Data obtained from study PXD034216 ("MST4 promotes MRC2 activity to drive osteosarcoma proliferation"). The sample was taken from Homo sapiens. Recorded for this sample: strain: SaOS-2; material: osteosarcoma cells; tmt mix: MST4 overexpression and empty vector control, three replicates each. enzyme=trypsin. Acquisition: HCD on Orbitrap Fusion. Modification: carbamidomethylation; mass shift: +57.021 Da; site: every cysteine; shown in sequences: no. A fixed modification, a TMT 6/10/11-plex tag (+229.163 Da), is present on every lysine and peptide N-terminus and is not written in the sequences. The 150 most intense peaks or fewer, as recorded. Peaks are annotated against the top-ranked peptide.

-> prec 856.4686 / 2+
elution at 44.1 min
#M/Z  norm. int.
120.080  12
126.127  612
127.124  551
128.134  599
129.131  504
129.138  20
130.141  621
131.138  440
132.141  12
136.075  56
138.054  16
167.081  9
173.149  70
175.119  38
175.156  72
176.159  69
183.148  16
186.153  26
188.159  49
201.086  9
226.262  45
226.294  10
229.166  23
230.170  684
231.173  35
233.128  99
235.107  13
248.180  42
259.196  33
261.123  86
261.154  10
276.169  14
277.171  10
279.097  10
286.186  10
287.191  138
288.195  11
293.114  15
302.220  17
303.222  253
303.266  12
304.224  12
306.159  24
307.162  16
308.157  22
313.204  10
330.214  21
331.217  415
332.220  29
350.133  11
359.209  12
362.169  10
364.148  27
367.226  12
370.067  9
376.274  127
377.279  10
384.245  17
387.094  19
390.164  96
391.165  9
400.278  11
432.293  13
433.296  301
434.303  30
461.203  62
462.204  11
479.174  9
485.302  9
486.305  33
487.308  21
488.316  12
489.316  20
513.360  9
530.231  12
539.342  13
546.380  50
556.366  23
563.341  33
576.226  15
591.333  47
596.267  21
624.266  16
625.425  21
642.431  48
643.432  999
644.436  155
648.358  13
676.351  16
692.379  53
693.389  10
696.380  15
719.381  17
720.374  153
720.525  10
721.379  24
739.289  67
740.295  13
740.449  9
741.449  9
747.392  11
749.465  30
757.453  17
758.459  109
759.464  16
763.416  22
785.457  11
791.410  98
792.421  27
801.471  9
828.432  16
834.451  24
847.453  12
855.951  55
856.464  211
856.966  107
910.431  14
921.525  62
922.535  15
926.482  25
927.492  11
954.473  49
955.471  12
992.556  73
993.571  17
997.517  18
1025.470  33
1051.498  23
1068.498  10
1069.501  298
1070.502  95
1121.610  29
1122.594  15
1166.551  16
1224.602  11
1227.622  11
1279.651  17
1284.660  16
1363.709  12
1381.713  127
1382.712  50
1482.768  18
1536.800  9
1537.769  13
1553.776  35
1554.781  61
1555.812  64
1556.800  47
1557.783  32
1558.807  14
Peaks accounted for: y4 (643.43) | intact tag (230.17) | tag reporter (130.14) | tag reporter (126.13) | tag reporter (128.13) | tag reporter (127.12) | tag reporter (129.13) | tag reporter (131.14) | b1 (331.22) | y2 (433.30) | b7 (1069.50) | a1 (303.22) | parent 2+ (856.46) | y4 isotope (644.44) | b4 (720.37) | y1 (376.27) | y10 (1381.71) | y5 (758.46) | parent 2+ isotope (856.97) | int PY-CO (233.13) | b5 (791.41) | int PYE (390.16) | b7 isotope (1070.50) | int PY (261.12) | y7 (992.56) | int PYEAYD (739.29) | int PYEA (461.20) | y6 (921.53) | imm. Y (136.08) | a4 (692.38) | y10 isotope (1382.71) | y3 (546.38) | b6 (954.47) | b3 (591.33) | intact tag isotope (231.17) | a3 (563.34) | y2 isotope (434.30) | b1 isotope (332.22) | y8 (1121.61) | int YEA (364.15) | a6 (926.48) | b4 isotope (721.38) | b7-H2O (1051.50) | a5 (763.42) | y4-H2O (625.43) | tag reporter (129.14) | y5 isotope (759.46) | int PYEAY (624.27) | b8 (1166.55) | y9 (1284.66) | y6 isotope (922.54) | int YE (293.11) | int AY (235.11) | int PYEAYD isotope (740.30) | a1 isotope (304.22) | b6 isotope (955.47) | y10-H2O (1363.71) | parent-H2O 2+ (847.45) | tag reporter isotope (132.14) | a6 isotope (927.49) | int PYEA isotope (462.20) | a2 (400.28) | int AYD (350.13) | int YD (279.10) | y1 isotope (377.28) | a4 isotope (693.39) | int EA (201.09) | y5-H2O (740.45) | int EAYD (479.17) | int PYE isotope (391.17)
Peptide call: TPYEAYDPIGK (prob. 99%)
Modifications: only the fixed ones | Molecular formula: C74[13C]8H124N14[15N]2O23 | Share of listed intensity explained: 83% | Bonds covered: 10 of 10 | Protein: Kin of IRRE-like protein 1 (KIRREL1, Q96J84) | Protein's organism: Homo sapiens